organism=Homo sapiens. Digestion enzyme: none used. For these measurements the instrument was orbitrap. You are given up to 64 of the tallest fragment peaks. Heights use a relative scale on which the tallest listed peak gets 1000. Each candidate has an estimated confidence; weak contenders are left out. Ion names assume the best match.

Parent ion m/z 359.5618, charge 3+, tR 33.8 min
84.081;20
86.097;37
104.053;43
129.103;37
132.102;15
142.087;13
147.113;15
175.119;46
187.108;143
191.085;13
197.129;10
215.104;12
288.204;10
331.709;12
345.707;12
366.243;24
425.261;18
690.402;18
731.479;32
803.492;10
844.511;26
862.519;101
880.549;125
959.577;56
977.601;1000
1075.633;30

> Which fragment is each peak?
ion	m/z
imm L/I	86.097
y1	175.119
b2	197.129
y2	288.204
y3	425.261
int PSRVIH	690.402
y7	880.549
y8	977.601

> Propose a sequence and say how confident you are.
VPSRVIHIR - 99%